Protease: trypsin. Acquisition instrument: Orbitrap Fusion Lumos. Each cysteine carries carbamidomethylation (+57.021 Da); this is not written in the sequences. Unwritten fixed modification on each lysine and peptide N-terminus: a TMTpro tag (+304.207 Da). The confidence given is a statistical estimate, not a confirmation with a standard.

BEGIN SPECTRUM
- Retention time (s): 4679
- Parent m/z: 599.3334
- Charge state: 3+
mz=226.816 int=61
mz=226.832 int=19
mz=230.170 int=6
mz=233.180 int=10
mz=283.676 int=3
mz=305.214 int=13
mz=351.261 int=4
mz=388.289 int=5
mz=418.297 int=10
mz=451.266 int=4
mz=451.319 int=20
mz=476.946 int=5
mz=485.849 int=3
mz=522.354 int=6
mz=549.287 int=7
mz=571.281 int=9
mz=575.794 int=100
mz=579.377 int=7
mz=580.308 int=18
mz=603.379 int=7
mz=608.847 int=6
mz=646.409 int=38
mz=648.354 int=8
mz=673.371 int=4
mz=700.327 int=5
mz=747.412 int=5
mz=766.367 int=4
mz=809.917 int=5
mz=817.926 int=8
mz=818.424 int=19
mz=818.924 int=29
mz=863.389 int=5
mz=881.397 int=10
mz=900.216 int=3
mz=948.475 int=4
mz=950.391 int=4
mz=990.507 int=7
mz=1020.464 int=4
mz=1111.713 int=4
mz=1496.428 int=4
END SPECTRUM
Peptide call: LIDIRDADEYLR
Reliability: very strong, 99%
Other possibilities: none
Molecular formula: C73[13C]7H131N19[15N]2O25
Theoretical neutral mass: 1794.9801 Da
Cleavages seen: 6 of 11
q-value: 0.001
Stretches of unproven order: I2-D3, I4-R5, A7-D8, Y10-R12
Ions assigned: 451.266 -> y3, 580.308 -> y4, 766.367 -> y6, 881.397 -> y7, 575.794 -> y9^2, 418.297 -> b1, 646.409 -> b3, 608.847 -> b8^2, 673.371 -> b9^2, 863.389 -> y7-18, 1020.464 -> y8-17, 305.214 -> cleaved tag